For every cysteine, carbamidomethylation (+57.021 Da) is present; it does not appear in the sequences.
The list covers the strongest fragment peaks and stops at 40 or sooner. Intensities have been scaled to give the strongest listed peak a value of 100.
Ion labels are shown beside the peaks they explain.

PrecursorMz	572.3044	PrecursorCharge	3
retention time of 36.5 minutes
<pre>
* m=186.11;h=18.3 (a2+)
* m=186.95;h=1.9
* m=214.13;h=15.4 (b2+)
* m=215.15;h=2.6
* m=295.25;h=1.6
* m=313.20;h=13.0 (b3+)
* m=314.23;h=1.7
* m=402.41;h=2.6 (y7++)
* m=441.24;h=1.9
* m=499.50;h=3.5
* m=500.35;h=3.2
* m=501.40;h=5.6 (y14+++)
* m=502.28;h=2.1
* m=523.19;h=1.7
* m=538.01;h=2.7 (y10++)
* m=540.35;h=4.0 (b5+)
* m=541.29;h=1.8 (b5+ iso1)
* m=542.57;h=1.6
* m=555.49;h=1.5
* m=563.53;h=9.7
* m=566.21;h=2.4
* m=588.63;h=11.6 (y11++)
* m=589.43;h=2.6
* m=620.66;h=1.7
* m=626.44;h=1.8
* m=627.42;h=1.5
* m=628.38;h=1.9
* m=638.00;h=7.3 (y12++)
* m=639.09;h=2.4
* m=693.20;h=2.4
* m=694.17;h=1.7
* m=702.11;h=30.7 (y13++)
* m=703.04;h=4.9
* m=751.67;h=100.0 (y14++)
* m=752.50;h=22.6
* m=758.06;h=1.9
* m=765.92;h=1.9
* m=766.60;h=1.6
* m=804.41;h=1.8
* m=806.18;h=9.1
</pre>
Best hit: NVVQVTASLPYSHSGR
Estimated probability: 0.90
Theoretical neutral mass: 1713.8798 Da
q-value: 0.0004
Observed mass: 1713.891 Da
Residues whose order the peaks leave open: N1-V2, A7-L9, P10-R16

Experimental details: The sample material stems from Cutibacterium granulosum DSM 20700. Proteolysis: trypsin. Spectra from Orbitrap Fusion Lumos, fragmentation method CID. Fragment tolerance: 0.5 m/z.